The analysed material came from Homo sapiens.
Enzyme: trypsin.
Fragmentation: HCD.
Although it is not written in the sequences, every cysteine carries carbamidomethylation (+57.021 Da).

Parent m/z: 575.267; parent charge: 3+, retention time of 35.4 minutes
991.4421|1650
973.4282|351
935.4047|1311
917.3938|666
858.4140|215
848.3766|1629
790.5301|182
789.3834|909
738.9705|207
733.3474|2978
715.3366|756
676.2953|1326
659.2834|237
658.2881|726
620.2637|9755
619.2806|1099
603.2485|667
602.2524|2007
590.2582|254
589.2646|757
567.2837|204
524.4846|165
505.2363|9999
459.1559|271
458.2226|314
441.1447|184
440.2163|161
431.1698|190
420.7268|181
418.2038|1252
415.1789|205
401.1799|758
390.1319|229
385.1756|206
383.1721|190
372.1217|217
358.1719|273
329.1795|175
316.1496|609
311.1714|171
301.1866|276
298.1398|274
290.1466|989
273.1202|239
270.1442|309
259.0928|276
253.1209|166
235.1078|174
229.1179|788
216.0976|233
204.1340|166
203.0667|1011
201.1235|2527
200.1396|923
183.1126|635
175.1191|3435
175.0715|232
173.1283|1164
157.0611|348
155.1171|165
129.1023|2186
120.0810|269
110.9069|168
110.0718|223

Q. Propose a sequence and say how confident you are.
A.
- AKEEMSLSDLN(deam)SQDR - 0.99

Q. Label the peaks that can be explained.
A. [(175.12, "y1"), (290.15, "y2"), (418.20, "y3"), (505.24, "y4"), (253.12, "y4++"), (620.26, "y5"), (733.35, "y6"), (848.38, "y7"), (935.40, "y8"), (200.14, "b2"), (329.18, "b3"), (458.22, "b4"), (589.26, "b5"), (676.30, "b6"), (789.38, "b7"), (991.44, "b9"), (273.12, "y2-NH3"), (401.18, "y3-NH3"), (602.25, "y5-H2O"), (715.34, "y6-H2O"), (358.17, "y6-H2O++"), (917.39, "y8-H2O"), (183.11, "b2-NH3"), (311.17, "b3-H2O"), (440.22, "b4-H2O"), (658.29, "b6-H2O"), (973.43, "b9-H2O"), (301.19, "a3"), (173.13, "int(SL-CO)"), (175.07, "int(SD-CO)"), (201.12, "int(SL)"), (203.07, "int(SD)"), (216.10, "int(SQ)"), (229.12, "int(DL)"), (259.09, "int(EE)"), (298.14, "int(LSD-H2O)"), (316.15, "int(LSD)"), (372.12, "int(EEM-H2O)"), (390.13, "int(EEM)")]

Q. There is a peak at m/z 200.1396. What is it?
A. At m/z 200.1396: b2, corresponding to the first 2 residues (AK), charge 1+.

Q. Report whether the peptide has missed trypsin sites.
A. 1: after K2.

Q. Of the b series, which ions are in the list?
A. b2, b3, b4, b5, b6, b7 and b9.